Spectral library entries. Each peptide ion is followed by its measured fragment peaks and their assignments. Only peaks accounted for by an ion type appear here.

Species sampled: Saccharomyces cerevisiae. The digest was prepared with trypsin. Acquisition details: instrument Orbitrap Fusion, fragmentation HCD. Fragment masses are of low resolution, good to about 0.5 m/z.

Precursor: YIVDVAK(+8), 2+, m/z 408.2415
155.1;26 "y1+"
226.1;36 "y2+"
249.1;100 "a2+"
277.1;14 "b2+"
325.2;29 "y3+"
440.3;20 "y4+"
539.3;80 "y5+"
540.3;27 "y5+ 13C"
652.4;27 "y6+"
653.4;10 "y6+ 13C"
Confidence: 0.99

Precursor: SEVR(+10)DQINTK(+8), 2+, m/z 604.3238
137.0;47 "y1-H2O+"
155.1;39 "y1+"
189.2;18 "a2+"
217.1;16 "b2+"
238.1;9 "y2-H2O+"
256.1;50 "y2+"
352.2;13 "y3-H2O+"
363.2;10 "b6++"
370.2;24 "y3+"
419.8;9 "b7++"
476.9;13 "b8++"
482.2;9 "b4+"
496.4;100 "y8++"
595.4;80 "precursor-H2O++"
597.3;25 "b5+"
725.3;26 "b6+"
810.4;15 "a7+"
838.4;44 "b7+"
839.5;15 "b7+ 13C"
952.5;40 "b8+"
953.3;23 "b8+ 13C"
1053.4;19 "b9+"
Confidence: 0.99

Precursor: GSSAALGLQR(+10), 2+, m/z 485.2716
127.0;21 "b2-H2O+"
145.0;14 "b2+"
185.1;37 "y1+"
214.1;28 "b3-H2O+"
285.1;18 "b4-H2O+"
295.1;24 "y2-H2O+"
313.1;16 "y2+"
426.2;14 "y3+"
476.5;29 "precursor-H2O++"
483.3;100 "y4+"
596.3;72 "y5+"
597.3;27 "y5+ 13C"
667.4;60 "y6+"
668.4;25 "y6+ 13C"
738.4;21 "y7+"
825.5;14 "y8+"
Confidence: 0.99

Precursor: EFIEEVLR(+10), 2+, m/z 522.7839
120.1;25 "imm F"
185.1;28 "y1+"
249.1;50 "a2+"
259.0;20 "b2-H2O+"
277.0;24 "b2+"
298.2;24 "y2+"
372.1;14 "b3-H2O+"
397.2;30 "y3+"
526.3;48 "y4+"
527.2;19 "y4+ 13C"
655.3;100 "y5+"
656.3;54 "y5+ 13C"
768.4;40 "y6+"
Confidence: 0.99

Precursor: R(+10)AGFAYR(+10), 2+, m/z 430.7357
120.0;46 "imm F"
136.1;89 "imm Y"
167.0;59 "y1-H2O+"
185.1;100 "y1+"
330.2;27 "y2-H2O+"
421.5;75 "precursor-H2O++"
442.1;23 "b4+"
495.2;23 "b5-H2O+"
513.2;59 "b5+"
623.2;36 "y5+"
677.4;25 "y6-NH3+"
694.3;46 "y6+"
Confidence: 0.99